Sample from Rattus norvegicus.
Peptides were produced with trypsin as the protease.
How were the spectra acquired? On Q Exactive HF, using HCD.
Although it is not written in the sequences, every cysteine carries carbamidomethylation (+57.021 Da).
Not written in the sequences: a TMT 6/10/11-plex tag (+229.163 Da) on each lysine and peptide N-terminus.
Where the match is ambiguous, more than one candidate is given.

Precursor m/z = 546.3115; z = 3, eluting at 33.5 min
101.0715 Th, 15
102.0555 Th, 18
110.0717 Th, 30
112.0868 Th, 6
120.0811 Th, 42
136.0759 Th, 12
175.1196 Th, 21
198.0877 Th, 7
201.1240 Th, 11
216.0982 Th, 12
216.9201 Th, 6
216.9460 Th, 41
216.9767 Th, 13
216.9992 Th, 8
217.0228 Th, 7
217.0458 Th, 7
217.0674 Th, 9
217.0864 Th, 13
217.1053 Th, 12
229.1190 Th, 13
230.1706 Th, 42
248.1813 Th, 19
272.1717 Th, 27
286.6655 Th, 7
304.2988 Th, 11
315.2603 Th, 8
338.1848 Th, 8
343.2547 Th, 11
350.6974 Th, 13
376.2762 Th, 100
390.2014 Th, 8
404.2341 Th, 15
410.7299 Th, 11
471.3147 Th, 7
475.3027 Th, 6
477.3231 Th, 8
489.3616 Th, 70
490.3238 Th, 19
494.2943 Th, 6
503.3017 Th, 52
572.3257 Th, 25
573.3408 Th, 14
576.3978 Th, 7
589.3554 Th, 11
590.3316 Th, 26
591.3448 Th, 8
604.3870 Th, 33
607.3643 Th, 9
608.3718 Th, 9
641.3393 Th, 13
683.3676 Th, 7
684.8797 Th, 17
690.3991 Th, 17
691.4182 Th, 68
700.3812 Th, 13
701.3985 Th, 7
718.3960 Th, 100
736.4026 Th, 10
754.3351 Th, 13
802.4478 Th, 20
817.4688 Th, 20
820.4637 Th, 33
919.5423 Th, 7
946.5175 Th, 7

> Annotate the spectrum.
101.0715: imm(Q) | 102.0555: imm(E) | 198.0877: int. SQ-H2O | 201.1240: int. VE-CO | 216.0982: int. SQ | 229.1190: int. VE | 230.1706: intact tag | 376.2762: y1 | 404.2341: b2 | 410.7299: y5++ | 475.3027: a3 | 489.3616: y2 | 503.3017: b3 | 572.3257: b4-H2O | 590.3316: b4 | 604.3870: y3 | 690.3991: a5 | 691.4182: y4 | 700.3812: b5-H2O | 718.3960: b5 | 802.4478: y5-H2O | 817.4688: b6 | 820.4637: y5 | 919.5423: y6 | 946.5175: b7

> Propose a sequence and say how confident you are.
SSVSQVESDLK
Estimated probability: 99%

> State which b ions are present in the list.
b2, b3, b4, b5, b6 and b7.

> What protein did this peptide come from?
Cytoskeleton-associated protein 4 (Ckap4, D3ZH41), residues 514 to 524.

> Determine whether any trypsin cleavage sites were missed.
There are none.

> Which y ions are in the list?
y1, y2, y3, y4, y5 and y6.